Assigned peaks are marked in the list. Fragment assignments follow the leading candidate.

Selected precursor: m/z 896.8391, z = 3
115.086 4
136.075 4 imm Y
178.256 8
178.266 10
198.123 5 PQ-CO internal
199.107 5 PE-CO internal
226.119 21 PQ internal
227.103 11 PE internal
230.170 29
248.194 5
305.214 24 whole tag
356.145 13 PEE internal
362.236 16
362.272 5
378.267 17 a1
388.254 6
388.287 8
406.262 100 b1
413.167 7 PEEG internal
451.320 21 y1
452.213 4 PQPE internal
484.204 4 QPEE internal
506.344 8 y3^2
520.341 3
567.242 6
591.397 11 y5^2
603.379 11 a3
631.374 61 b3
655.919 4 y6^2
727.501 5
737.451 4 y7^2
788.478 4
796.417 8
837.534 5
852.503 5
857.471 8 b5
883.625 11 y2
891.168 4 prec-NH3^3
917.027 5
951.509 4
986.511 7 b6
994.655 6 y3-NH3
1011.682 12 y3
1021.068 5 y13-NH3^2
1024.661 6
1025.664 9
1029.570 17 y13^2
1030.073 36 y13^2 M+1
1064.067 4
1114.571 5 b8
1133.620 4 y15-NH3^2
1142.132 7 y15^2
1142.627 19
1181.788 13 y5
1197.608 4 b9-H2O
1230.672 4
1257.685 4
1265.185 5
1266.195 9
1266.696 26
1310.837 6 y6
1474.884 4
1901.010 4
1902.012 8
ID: (tmtpro)-TPQPEEGATYEGIQK(tmtpro)K(tmtpro) [0.99]
Chemical formula: C101[13C]21H197N23[15N]6O37
Mass error: +0.1 ppm
Bond coverage: 11 of 15
From protein: Mitochondrial 10-formyltetrahydrofolate dehydrogenase (Aldh1l2, Q8K009)
Taxon: Mus musculus
Measured neutral mass: 2687.495 Da

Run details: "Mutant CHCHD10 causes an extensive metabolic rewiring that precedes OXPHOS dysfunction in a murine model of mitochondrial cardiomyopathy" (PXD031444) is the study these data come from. Species of origin: Mus musculus. The sample: material: heart. The protease used was trypsin. Mass spectrometer: Orbitrap Fusion Lumos. Fragmentation method: HCD.